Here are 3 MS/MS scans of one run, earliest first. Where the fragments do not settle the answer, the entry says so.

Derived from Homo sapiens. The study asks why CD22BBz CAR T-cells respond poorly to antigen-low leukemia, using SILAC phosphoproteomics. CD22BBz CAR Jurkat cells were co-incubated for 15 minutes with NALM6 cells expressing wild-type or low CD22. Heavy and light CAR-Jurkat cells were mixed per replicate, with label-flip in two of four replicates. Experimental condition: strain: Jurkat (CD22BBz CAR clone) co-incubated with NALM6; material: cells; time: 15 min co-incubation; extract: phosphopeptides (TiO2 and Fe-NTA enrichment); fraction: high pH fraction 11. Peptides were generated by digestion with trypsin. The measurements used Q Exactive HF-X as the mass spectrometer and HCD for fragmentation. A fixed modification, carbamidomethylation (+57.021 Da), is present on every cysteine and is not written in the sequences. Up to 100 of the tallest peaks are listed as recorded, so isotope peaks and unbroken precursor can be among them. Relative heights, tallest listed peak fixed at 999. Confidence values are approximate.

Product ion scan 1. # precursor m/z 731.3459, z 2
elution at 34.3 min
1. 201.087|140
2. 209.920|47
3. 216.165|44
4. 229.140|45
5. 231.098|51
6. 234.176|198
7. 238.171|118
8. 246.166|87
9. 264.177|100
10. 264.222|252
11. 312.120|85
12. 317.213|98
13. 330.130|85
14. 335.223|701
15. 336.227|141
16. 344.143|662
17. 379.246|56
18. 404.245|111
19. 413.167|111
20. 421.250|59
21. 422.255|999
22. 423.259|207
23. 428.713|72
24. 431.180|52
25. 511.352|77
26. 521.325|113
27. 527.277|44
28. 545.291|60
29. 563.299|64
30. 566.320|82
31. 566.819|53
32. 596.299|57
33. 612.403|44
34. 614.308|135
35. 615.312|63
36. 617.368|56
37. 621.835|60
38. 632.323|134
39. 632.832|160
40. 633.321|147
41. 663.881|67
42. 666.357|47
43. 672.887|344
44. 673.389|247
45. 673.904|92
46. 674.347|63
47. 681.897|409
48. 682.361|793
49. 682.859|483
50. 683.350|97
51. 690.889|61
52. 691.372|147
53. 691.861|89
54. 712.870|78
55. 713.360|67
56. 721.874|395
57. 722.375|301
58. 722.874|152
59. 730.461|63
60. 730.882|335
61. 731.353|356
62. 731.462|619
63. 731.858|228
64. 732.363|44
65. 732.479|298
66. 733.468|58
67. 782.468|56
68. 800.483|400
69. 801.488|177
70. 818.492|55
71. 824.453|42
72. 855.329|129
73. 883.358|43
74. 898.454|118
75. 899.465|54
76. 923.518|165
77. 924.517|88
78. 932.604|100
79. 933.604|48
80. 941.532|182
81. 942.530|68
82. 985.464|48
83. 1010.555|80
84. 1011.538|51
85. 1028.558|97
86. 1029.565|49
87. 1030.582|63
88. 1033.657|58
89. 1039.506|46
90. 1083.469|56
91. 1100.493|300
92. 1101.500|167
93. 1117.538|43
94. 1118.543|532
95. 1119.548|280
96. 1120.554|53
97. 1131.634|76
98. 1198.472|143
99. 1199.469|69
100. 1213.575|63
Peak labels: 264.222 y2 | 379.246 y3 | 1118.543 y10 | 344.143 b2 | 883.358 b7 | 1198.472 b10 | 246.166 b2-H3PO4 | 428.713 b8-H3PO4 2+ | 985.464 b9-H3PO4 | 1100.493 b10-H3PO4 | 1213.575 b11-H3PO4 | 682.361 prec-H3PO4 2+ | 682.859 prec-H3PO4 2+ M+1 | 1101.500 b10-H3PO4 M+1 | 1119.548 y10 M+1 | 1120.554 y10 M+2 | 1199.469 b10 M+1
Likeliest peptide: R(+6.02)T(+79.97)PPNCAAEDIK(+4.03) (confidence 99%)
Elemental formula: C50[13C]6H91[2H]4N18O23PS
Precursor mass error: +3.0 ppm
From protein: Zinc finger protein 608 (ZNF608, Q9ULD9)
Location: 480-491
Precursor neutral mass: 1460.677 Da
Stretches of unproven order: R1-T2, P3-A7, A8-E9, I11-K12

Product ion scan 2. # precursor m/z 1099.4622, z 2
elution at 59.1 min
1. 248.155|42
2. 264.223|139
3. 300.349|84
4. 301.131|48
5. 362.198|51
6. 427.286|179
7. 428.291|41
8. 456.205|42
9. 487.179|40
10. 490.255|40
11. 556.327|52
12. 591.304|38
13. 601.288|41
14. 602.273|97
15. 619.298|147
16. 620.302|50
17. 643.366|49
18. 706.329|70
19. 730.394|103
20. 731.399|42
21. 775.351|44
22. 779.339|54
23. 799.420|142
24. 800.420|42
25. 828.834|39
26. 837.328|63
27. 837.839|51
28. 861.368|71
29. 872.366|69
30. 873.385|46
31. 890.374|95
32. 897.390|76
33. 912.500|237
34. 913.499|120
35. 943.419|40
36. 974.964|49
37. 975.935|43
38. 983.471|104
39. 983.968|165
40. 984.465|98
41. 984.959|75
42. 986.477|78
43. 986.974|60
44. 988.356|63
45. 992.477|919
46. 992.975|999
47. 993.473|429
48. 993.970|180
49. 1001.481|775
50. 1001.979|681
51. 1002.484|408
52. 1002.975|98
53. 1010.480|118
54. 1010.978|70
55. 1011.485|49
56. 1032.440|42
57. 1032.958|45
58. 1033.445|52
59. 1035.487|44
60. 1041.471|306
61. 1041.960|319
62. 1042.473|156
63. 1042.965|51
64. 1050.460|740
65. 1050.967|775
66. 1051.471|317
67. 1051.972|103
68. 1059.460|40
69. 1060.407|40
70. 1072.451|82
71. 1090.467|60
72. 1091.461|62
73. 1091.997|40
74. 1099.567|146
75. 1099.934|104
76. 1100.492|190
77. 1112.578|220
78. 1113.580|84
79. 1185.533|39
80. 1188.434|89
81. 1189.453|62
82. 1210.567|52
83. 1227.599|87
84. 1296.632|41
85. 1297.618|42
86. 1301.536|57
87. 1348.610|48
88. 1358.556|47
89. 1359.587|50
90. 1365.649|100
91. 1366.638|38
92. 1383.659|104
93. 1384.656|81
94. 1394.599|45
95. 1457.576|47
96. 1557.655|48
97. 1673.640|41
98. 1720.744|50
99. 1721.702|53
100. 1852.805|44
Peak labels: 264.223 y2 | 427.286 y3 | 556.327 y4 | 643.366 y5 | 730.394 y6 | 897.390 y7 | 1010.480 y8 | 1210.567 y10 | 248.155 b2 | 362.198 b3 | 490.255 b4 | 619.298 b5 | 706.329 b6 | 988.356 b8 | 1188.434 b10 | 1301.536 b11 | 799.420 y7-H3PO4 | 912.500 y8-H3PO4 | 992.477 y8-H2O | 1112.578 y10-H3PO4 | 1227.599 y11-H3PO4 | 1394.599 y12-H3PO4 | 1852.805 y16-H3PO4 | 601.288 b5-H2O | 602.273 b5-NH3 | 775.351 b7-H3PO4 | 890.374 b8-H3PO4 | 1457.576 b13-H3PO4 | 1673.640 b15-H3PO4 | 837.328 b15-H3PO4 2+ | 591.304 a5 | 1050.460 prec-H3PO4 2+ | 1090.467 prec-H2O 2+ | 487.179 int. DNQE | 428.291 y3 M+1 | 620.302 b5 M+1 | 731.399 y6 M+1 | 800.420 y7-H3PO4 M+1 | 913.499 y8-H3PO4 M+1 | 993.473 y8-H2O M+1 | 1011.485 y8 M+1 | 1050.967 prec-H3PO4 2+ M+1 | 1051.471 prec-H3PO4 2+ M+2 | 1051.972 prec-H3PO4 2+ M+3 | 1113.580 y10-H3PO4 M+1
Likeliest peptide: K(+4.03)DNQESS(+79.97)DAELS(+79.97)SSEYIK(+4.03) (confidence 80%); else K(+4.03)DNQESS(+79.97)DAELSS(+79.97)SEYIK(+4.03) (confidence 15%)
The site of the modification is ambiguous.
From protein: Chromosome alignment-maintaining phosphoprotein 1 (CHAMP1, Q96JM3)
Location: 621-638
Precursor neutral mass: 2196.910 Da

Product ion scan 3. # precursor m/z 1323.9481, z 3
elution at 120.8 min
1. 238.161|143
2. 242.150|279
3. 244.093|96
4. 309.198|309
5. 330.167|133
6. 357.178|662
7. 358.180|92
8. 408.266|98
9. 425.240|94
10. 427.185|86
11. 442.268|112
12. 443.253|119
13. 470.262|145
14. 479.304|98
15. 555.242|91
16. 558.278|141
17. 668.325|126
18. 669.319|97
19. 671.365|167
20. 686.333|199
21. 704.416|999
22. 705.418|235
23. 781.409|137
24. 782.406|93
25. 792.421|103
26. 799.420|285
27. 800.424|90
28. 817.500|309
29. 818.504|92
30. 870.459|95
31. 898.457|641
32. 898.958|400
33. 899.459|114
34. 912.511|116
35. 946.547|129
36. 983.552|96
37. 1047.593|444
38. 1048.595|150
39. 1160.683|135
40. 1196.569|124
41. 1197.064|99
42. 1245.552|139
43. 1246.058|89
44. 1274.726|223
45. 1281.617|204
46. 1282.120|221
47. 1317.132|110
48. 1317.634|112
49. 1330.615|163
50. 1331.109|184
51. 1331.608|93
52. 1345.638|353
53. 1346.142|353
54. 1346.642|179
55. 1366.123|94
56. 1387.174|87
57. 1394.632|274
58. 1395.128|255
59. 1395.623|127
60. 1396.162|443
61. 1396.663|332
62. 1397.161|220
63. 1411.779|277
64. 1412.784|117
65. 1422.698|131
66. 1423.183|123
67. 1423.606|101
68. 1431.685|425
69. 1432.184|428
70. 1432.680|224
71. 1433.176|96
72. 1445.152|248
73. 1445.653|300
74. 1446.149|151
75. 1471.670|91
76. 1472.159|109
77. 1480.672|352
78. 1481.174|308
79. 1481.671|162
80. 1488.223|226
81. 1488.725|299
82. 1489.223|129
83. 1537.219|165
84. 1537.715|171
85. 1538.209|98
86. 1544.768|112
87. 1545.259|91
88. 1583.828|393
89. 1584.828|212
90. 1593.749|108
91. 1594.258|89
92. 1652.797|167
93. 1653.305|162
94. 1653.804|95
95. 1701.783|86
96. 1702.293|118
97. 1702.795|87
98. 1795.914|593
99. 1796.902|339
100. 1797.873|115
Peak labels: 238.161 y2 | 309.198 y3 | 408.266 y4 | 479.304 y5 | 704.416 y7 | 817.500 y8 | 946.547 y9 | 1047.593 y10 | 1160.683 y11 | 1274.726 y12 | 1411.779 y13 | 1583.828 y15 | 792.421 y15 2+ | 1795.914 y17 | 898.457 y17 2+ | 242.150 b2 | 357.178 b3 | 470.262 b4 | 686.333 b6 | 799.420 b7 | 912.511 b8 | 983.552 b9 | 1245.552 y23-H3PO4 2+ | 1330.615 y25-H3PO4 2+ | 1366.123 y26-H3PO4 2+ | 1394.632 y27-H3PO4 2+ | 1445.152 y28-H3PO4 2+ | 1480.672 y29-H3PO4 2+ | 1537.219 y30-H3PO4 2+ | 1593.749 y31-H3PO4 2+ | 1701.783 y33-H3PO4 2+ | 668.325 b6-H2O | 669.319 b6-NH3 | 781.409 b7-H2O | 442.268 a4 | 244.093 int. QD | 330.167 int. ISE | 427.185 int. EAEP | 443.253 int. ISEL | 358.180 b3 M+1 | 705.418 y7 M+1 | 782.406 b7-H2O M+1 | 800.424 b7 M+1 | 818.504 y8 M+1 | 898.958 y17 2+ M+1 | 899.459 y17 2+ M+2 | 1048.595 y10 M+1 | 1246.058 y23-H3PO4 2+ M+1 | 1331.109 y25-H3PO4 2+ M+1 | 1331.608 y25-H3PO4 2+ M+2 | 1395.128 y27-H3PO4 2+ M+1 | 1395.623 y27-H3PO4 2+ M+2 | 1412.784 y13 M+1 | 1445.653 y28-H3PO4 2+ M+1 | 1446.149 y28-H3PO4 2+ M+2 | 1481.174 y29-H3PO4 2+ M+1 | 1481.671 y29-H3PO4 2+ M+2 | 1537.715 y30-H3PO4 2+ M+1 | 1538.209 y30-H3PO4 2+ M+2 | 1584.828 y15 M+1 | 1594.258 y31-H3PO4 2+ M+1 | 1702.293 y33-H3PO4 2+ M+1 | 1702.795 y33-H3PO4 2+ M+2
Likeliest peptide: LQDISELLATGAGLS(+79.97)ES(+79.97)EAEPDGDHNITELPQAVAGR(+6.02) (confidence 99%)
Elemental formula: C154[13C]6H261N45O68P2
Precursor mass error: +5.0 ppm
From protein: Suppressor of SWI4 1 homolog (PPAN, Q9NQ55)
Location: 224-260
Precursor neutral mass: 3968.822 Da
Stretches of unproven order: L1-Q2, S5-E6, T10-E20, P21-D22, G23-D24, P31-Q32, G36-R37